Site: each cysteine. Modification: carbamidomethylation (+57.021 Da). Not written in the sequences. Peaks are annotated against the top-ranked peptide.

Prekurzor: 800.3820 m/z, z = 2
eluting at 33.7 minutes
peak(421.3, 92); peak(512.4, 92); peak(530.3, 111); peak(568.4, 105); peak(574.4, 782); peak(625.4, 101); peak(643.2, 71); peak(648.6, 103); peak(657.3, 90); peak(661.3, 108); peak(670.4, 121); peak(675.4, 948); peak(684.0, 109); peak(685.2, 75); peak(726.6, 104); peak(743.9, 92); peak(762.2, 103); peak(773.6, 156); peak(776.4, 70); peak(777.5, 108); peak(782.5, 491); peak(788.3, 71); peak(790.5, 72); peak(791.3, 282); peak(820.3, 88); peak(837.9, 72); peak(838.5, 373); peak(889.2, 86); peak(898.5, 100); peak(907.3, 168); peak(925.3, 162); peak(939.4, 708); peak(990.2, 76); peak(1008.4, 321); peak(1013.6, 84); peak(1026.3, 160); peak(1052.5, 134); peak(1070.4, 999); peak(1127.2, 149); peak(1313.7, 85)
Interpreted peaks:
- y6, 574.4
- y7 +T, 675.4
- y8 +Y, 838.5
- y9 +T, 939.4
- y10 +M, 1070.4
- y14 2+, 743.9
- b5, 530.3
- b6 +M, 661.3
- b7 +T, 762.2
- b8 +Y, 925.3
- b9 +T, 1026.3
- y7-H2O, 657.3
- y8-H2O, 820.3
- b5-H2O, 512.4
- b6-H2O, 643.2
- b8-H2O, 907.3
- b9-H2O, 1008.4
- prec-H2O 2+, 791.3
Ranked matches:
- IESSIMTYTPGGSEK	0.90
PTMs: none | Monoisotopic mass: 1598.7498 Da | Precursor mass error: -0.2 ppm | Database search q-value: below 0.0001 | Order taken from the database: E2-I5, P10-K15

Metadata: Sampled organism(s): Verticillium longisporum. Conditions of this sample: strain: Vl43; material: culture supernatant (exoproteome); medium: simulated xylem medium; time: 4 days in test medium after 4 days pre-culture. For digestion, trypsin was used. Fragment spectra were generated by CID and measured on LTQ Orbitrap Velos. Fragment masses are of low resolution, good to about 0.5 m/z.